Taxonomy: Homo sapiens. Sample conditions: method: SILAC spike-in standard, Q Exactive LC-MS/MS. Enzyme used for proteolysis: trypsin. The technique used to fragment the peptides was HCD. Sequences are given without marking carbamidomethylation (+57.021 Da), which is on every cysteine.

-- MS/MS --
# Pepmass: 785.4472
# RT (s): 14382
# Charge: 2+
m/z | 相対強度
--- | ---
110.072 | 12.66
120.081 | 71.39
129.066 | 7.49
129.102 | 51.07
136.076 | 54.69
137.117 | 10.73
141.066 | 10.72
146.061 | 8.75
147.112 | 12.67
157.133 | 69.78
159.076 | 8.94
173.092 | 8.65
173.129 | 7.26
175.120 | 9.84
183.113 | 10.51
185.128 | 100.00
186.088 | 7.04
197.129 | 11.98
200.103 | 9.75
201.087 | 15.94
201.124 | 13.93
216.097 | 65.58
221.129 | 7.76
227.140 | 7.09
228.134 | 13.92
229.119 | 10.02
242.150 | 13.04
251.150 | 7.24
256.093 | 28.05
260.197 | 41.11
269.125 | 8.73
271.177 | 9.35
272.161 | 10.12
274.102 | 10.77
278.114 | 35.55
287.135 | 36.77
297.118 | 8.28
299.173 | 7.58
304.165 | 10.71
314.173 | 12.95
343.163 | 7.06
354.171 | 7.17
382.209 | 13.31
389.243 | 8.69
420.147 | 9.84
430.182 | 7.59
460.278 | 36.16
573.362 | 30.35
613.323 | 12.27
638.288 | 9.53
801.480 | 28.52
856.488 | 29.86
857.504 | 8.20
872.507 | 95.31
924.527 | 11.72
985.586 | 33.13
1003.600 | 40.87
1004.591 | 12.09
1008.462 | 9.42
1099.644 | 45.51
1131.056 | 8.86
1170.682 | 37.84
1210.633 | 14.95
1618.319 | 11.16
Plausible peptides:
1. LASQANIAQ(+0.98)VLAELK, probability 99%
Monoisotopic mass: 1568.8774 Da
Error: +1.6 ppm
Explained intensity: 61%
Cleavages seen: 12 of 14
Neutral mass: 1568.880 Da
Order taken from the database: L1-A2, Q9-V10
Ion assignments:
129.10 y(1)-H2O
141.07 internal AS-H2O
147.11 y(1)
157.13 a(2)
159.08 internal AS
173.09 internal AQ(+0.98)-CO
185.13 b(2)
186.09 internal AN
200.10 internal QA
201.09 internal AQ(+0.98)
201.12 internal Q(+0.98)V-CO
216.10 internal SQ
228.13 internal NI
229.12 internal Q(+0.98)V
260.20 y(2)
269.13 internal ASQ-H2O
272.16 b(3)
287.14 internal ASQ
299.17 internal ANI
314.17 internal IAQ(+0.98)
382.21 b(4)-H2O
389.24 y(3)
460.28 y(4)
573.36 y(5)
801.48 y(7)
872.51 y(8)
985.59 y(9)
1099.64 y(10)
1170.68 y(11)